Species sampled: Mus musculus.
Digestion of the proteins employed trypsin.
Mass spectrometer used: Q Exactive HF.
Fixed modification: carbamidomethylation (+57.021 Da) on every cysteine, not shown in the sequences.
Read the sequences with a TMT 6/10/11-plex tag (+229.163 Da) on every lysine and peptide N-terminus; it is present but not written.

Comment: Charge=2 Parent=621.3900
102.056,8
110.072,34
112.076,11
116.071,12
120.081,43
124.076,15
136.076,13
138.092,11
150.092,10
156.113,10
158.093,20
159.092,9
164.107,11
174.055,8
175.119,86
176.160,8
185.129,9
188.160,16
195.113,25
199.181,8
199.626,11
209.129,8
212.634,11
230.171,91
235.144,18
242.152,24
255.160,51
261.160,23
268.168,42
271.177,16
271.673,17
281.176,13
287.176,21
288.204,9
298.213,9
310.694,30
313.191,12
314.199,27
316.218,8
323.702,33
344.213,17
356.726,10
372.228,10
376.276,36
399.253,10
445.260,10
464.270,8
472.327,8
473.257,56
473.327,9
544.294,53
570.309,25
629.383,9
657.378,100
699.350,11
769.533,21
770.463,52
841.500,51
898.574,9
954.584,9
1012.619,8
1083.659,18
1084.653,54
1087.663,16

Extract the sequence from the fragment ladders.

Charge 2+ and m/z 621.3900 put the neutral mass of the precursor at 1240.765 Da.

The y ladder begins at 19.018 (water plus a proton) and is read from the C-terminus:
y1 175.119: +156.101 = R
y2 288.204: +113.085 = L/I
y4 472.327: +184.123 = a gap consistent with A + L/I
y? 769.533: +297.206 = an unresolved gap
y? 898.574: +129.041 = E
Intact peptide (MH+) less the final y ion: 343.20 = N with the terminal +229.16

With a proton (1.007) as the starting point, the b ladder from the N-terminus reads:
b1 344.213: +343.206 = N with the terminal +229.16
b2 473.257: +129.044 = E
b3 544.294: +71.037 = A
b4 657.378: +113.084 = L/I
b5 770.463: +113.085 = L/I
b6 841.500: +71.037 = A
b7 954.584: +113.084 = L/I
From: last b ion; to: whole peptide (MH+ - H2O); difference: 269.18 = a gap consistent with L/I + R

This spectrum was matched to NEALIALLR, which has a computed mass of 1240.771 Da. The mass differences alone cannot distinguish L from I.

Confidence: 90%
Ions assigned:
ion	m/z
E immonium	102.056
y1-NH3	158.093
y1	175.119
whole tag	230.171
y2-NH3	271.177
y2	288.204
int(ALI)	298.213
a1	316.218
b1	344.213
a2	445.260
y4	472.327
b2	473.257
b3	544.294
a4	629.383
b4	657.378
y7	769.533
b5	770.463
b6	841.500
y8	898.574
b7	954.584